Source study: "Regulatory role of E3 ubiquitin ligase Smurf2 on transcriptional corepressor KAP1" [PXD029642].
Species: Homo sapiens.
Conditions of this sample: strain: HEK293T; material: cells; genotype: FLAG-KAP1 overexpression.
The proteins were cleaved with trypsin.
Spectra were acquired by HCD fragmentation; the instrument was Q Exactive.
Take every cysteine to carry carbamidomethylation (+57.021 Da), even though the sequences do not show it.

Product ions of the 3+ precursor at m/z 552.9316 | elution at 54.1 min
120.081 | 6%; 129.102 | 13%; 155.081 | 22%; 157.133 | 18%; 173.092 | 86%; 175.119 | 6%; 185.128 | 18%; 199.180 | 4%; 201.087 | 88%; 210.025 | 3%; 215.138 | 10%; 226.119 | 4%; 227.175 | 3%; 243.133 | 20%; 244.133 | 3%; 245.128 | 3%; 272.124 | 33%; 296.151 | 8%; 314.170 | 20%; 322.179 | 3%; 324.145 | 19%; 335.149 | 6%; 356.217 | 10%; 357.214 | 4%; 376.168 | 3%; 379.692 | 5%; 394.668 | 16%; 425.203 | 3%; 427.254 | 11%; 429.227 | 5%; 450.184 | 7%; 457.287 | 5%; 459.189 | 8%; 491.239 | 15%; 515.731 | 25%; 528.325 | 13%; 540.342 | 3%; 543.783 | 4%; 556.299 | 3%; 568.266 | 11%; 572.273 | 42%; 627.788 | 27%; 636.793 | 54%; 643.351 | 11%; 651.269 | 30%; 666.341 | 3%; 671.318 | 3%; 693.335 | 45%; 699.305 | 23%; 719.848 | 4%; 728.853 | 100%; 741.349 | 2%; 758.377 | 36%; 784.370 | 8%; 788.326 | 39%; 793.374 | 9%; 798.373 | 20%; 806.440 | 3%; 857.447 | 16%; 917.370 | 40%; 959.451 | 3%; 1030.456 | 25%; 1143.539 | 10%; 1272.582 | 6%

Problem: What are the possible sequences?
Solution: AEALELLEHCGVCR
Conf.: firm

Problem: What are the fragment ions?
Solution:
175.119  y1
335.149  y2
491.239  y4
651.269  y5
788.326  y6
394.668  y6++
917.370  y7
459.189  y7++
1030.456  y8
515.731  y8++
1143.539  y9
572.273  y9++
1272.582  y10
636.793  y10++
693.335  y11++
728.853  y12++
793.374  y13++
201.087  b2
272.124  b3
450.184  y7-H2O++
627.788  y10-H2O++
719.848  y12-H2O++
784.370  y13-H2O++
173.092  a2
157.133  AL-CO internal
185.128  AL internal
199.180  LL-CO internal
215.138  LE-CO internal
227.175  LL internal
243.133  LE internal
314.170  EAL internal
356.217  LEL internal
427.254  ALEL internal

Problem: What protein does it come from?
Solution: Transcription intermediary factor 1-beta (TRIM28, Q13263), residues 56 to 69.

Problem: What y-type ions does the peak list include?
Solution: y1, y2, y4, y5, y6, y7, y8, y9, y10, y11, y12 and y13.

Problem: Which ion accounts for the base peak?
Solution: The peak at m/z 728.853 comes from y12++, that is, the last 12 residues (ALELLEHCGVCR), charge 2+.

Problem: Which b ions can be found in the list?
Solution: b2 and b3.